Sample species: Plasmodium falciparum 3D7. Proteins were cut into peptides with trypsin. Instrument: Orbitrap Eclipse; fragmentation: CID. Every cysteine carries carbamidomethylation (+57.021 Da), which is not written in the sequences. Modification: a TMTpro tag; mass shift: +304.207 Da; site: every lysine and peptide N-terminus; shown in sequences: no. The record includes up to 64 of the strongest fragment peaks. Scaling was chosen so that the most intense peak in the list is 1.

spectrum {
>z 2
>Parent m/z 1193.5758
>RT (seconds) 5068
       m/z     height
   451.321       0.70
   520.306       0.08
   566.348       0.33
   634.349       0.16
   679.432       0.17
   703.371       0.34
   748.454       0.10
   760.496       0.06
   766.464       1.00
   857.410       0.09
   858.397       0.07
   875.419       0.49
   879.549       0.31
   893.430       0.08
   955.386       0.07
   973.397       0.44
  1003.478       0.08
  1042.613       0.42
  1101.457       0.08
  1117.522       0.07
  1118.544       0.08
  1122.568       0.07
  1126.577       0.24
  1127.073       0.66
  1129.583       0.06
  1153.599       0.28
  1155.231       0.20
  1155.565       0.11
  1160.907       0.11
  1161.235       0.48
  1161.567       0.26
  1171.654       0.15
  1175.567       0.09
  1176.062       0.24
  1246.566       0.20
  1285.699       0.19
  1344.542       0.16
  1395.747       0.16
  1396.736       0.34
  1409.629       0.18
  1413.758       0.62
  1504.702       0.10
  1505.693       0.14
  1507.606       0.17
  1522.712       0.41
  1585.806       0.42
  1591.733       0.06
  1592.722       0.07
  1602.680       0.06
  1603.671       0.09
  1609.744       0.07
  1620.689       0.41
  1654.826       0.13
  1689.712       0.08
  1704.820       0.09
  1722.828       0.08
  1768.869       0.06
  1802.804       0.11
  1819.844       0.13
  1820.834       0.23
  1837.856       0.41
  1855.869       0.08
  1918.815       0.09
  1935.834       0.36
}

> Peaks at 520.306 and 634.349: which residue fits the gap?
The gap comes to 114.043. The residue that fits is asparagine (N), residue mass 114.043.

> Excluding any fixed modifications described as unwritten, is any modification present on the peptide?
Yes, this peptide has phosphorylation on S4.

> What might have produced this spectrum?
TNNS[Phospho]GDQNEYISLDK 0.99

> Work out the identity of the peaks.
y4 (766.464) | y1 (451.321) | y9 (1413.758) | b6-H3PO4 (875.419) | b6 (973.397) | y11 (1585.806) | y6 (1042.613) | b14-H3PO4 (1837.856) | b11-H3PO4 (1522.712) | b11 (1620.689) | b14 (1935.834) | b4-H3PO4 (703.371) | y9-NH3 (1396.736) | y2 (566.348) | y5 (879.549) | b9-H3PO4 (1246.566) | y8 (1285.699) | b10-H3PO4 (1409.629) | b10 (1507.606) | y3 (679.432) | b3 (634.349) | y9-H2O (1395.747) | b9 (1344.542) | y7 (1171.654) | y12-H3PO4 (1654.826) | b13-H2O (1802.804) | y4-H2O (748.454) | b14-NH3 (1918.815) | b11-NH3 (1603.671) | b2 (520.306) | b13-H3PO4 (1722.828) | b7-H3PO4 (1003.478) | b7 (1101.457) | b12-H2O (1689.712) | b8-H3PO4 (1117.522) | b6-H2O (955.386) | b12-H3PO4 (1609.744) | y13-H3PO4 (1768.869) | b11-H2O (1602.680)

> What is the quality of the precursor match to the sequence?
theoretical_mz=1193.5746; error=+1.0 ppm.

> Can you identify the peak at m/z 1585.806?
What appears at m/z 1585.806 is y11, namely the last 11 residues (GDQNEYISLDK), charge 1+.